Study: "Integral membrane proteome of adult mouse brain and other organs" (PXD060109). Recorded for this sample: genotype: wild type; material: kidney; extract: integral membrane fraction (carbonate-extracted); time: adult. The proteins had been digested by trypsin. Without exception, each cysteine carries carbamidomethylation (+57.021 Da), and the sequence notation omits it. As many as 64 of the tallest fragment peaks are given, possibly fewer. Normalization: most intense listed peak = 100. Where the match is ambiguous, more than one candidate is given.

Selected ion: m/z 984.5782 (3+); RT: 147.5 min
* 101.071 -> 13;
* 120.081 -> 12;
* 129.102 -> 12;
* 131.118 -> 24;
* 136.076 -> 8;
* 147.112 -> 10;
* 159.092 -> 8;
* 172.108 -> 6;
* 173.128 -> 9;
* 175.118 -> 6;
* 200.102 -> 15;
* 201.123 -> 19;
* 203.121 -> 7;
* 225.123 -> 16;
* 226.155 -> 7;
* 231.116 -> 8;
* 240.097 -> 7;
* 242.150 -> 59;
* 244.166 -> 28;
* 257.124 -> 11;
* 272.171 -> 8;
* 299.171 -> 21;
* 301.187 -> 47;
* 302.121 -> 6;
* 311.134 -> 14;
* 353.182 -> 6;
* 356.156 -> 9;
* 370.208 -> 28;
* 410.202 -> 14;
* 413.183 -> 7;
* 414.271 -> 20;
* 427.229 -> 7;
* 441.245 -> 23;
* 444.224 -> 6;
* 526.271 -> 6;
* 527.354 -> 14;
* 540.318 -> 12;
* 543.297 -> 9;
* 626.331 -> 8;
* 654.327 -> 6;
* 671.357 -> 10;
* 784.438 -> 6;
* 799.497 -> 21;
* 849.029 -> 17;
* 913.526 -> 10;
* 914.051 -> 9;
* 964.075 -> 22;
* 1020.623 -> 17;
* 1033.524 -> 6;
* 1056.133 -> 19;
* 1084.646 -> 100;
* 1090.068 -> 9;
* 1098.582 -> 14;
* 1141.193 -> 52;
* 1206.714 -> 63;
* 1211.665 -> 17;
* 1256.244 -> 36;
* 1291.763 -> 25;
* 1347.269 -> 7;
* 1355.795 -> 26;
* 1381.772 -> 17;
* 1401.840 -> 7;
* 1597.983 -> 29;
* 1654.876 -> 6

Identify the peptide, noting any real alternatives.
  LQQAVMLGALTEVPVPTRFLFILLGPK (secure)

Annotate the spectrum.
147.112	y1+
244.166	y2+
301.187	y3+
414.271	y4+
527.354	y5+
1597.983	y14+
799.497	y14++
849.029	y15++
964.075	y17++
1020.623	y18++
1056.133	y19++
1084.646	y20++
1141.193	y21++
1206.714	y22++
1256.244	y23++
1291.763	y24++
1355.795	y25++
242.150	b2+
370.208	b3+
441.245	b4+
540.318	b5+
671.357	b6+
784.438	b7+
129.102	y1-H2O+
226.155	y2-H2O+
1347.269	y25-NH3++
225.123	b2-NH3+
353.182	b3-NH3+
654.327	b6-NH3+
172.108	QA-CO internal
200.102	QA internal
203.121	VM-CO internal
231.116	VM internal
257.124	QQ internal
299.171	QAV internal
427.229	QQAV internal
101.071	Imm-Q
120.081	Imm-F

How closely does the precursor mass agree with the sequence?
The m/z should be 984.5767 in theory, so the error is +1.5 ppm.

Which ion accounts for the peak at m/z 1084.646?
At m/z 1084.646: y20++, corresponding to the last 20 residues (GALTEVPVPTRFLFILLGPK), charge 2+.

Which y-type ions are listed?
y1, y2, y3, y4, y5, y14, y15, y17, y18, y19, y20, y21, y22, y23, y24 and y25.